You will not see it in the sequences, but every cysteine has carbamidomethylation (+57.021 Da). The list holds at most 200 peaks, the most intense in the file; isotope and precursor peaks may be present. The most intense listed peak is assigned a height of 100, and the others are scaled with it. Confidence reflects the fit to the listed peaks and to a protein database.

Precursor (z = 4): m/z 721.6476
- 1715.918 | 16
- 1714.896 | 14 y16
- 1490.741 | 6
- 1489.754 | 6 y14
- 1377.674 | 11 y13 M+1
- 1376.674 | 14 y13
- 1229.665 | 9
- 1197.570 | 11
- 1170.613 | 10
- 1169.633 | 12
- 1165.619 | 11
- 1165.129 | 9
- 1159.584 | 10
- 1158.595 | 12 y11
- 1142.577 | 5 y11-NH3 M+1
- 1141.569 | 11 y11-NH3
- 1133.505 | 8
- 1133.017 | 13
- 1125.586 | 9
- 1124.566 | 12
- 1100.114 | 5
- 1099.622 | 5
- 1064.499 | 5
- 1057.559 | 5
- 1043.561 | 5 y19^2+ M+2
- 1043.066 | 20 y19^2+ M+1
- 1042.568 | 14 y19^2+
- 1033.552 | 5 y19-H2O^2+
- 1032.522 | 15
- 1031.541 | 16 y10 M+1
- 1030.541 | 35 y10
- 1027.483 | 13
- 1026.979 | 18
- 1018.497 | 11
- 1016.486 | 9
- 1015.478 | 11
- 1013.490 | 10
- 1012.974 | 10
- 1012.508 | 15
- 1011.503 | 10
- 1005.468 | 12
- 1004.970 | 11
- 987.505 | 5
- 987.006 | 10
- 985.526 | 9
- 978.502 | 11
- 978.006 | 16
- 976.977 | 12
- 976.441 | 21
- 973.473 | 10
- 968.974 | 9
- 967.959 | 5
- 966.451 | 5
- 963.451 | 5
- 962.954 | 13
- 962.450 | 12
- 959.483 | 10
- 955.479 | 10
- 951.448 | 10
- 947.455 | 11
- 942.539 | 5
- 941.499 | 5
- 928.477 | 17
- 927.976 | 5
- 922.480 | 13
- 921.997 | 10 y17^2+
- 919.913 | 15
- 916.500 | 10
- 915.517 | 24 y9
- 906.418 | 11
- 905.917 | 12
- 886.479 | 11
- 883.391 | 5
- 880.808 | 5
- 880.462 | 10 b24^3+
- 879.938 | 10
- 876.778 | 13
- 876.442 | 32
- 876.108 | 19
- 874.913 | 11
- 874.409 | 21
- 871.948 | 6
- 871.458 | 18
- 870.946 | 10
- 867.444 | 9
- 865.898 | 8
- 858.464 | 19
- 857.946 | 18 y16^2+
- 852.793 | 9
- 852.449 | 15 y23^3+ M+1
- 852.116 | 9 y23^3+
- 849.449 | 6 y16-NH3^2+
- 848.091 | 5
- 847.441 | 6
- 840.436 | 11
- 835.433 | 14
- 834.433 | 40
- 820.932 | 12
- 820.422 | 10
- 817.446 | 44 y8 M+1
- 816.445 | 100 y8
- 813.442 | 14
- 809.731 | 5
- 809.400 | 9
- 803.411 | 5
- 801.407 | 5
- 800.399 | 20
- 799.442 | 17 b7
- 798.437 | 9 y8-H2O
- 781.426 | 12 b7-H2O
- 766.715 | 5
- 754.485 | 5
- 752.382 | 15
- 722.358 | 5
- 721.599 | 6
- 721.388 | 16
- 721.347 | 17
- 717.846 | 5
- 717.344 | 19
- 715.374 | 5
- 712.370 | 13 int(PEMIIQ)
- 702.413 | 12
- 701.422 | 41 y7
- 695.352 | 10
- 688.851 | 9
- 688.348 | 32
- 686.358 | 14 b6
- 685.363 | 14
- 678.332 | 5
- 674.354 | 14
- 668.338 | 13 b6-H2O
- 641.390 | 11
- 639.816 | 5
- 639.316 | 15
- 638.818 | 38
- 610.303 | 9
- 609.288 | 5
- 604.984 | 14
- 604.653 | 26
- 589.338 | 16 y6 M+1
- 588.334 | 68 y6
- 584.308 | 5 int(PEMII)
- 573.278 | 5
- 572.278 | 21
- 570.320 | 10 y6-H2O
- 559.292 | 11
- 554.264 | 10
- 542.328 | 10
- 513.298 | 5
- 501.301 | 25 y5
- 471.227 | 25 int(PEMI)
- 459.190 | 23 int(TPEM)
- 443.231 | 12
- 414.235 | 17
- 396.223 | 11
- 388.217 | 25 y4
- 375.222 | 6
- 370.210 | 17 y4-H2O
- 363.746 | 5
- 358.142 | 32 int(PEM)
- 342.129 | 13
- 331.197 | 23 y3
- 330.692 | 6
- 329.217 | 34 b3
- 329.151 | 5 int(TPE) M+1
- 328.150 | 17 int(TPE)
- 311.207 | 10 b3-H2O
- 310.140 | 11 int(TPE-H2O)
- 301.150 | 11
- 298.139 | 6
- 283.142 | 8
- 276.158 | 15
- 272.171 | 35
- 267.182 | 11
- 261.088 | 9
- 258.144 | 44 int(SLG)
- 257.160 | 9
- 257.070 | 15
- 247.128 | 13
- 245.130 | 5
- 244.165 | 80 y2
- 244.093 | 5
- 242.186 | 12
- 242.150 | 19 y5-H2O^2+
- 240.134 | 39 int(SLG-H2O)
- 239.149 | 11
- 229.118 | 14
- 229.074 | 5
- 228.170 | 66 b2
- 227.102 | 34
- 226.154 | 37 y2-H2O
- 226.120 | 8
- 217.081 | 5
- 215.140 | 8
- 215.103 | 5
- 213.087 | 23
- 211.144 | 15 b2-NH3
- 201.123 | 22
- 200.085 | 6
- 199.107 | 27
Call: VKTPEMIIQKPKISMQDVDLSLGSPK at M+1 0.90
Elemental formula: C127H220N32O39S2; Explained intensity: 41%; Protein match: Neuroblast differentiation-associated protein AHNAK (AHNAK, Q09666); Position in protein: 488-513; Species: Homo sapiens

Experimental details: Species sampled: Homo sapiens. The sample: clinical group: rheumatoid arthritis; material: CD14+ monocytes; method: LC-MS/MS Q Exactive. enzyme=trypsin. The method of fragmentation was HCD.